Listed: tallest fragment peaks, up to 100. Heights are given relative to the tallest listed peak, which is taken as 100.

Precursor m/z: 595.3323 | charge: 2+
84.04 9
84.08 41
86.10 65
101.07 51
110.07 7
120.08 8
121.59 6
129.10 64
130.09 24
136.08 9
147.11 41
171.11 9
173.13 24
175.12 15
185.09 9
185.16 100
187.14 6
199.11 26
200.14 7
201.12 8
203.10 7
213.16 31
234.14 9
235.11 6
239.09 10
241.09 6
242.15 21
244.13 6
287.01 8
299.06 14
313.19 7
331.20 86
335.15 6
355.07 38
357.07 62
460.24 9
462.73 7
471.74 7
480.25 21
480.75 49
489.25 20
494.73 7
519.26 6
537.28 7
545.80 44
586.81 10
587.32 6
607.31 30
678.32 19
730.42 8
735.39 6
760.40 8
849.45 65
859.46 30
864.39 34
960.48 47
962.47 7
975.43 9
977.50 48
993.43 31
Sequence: VLQNKFEPSK, probability 0.99
Modifications: none; Calculated mass: 1188.6503 Da; Bonds covered: 9 of 9; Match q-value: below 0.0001; Precursor neutral mass: 1188.650 Da
Annotation:
147.11 → y1
234.14 → y2
331.20 → y3
460.24 → y4
607.31 → y5
735.39 → y6
849.45 → y7
977.50 → y8
489.25 → y8²⁺
545.80 → y9²⁺
213.16 → b2
730.42 → b6
859.46 → b7
129.10 → y1-H2O
130.09 → y1-NH3
313.19 → y3-H2O
960.48 → y8-NH3
480.25 → y8-H2O²⁺
480.75 → y8-NH3²⁺
537.28 → y9-NH3²⁺
185.16 → a2
586.81 → prec-NH3²⁺
185.09 → int. PS
242.15 → int. LQ
519.26 → int. NKFE
84.04 → immonium E-H2O
84.08 → immonium K-NH3
86.10 → immonium L/I
101.07 → immonium Q
120.08 → immonium F

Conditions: Taxon: Nasonia vitripennis. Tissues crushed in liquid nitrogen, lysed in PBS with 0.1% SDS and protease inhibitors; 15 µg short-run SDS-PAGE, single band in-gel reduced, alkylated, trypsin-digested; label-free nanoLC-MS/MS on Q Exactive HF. Protein cleavage by trypsin. Instrument used: Q Exactive HF.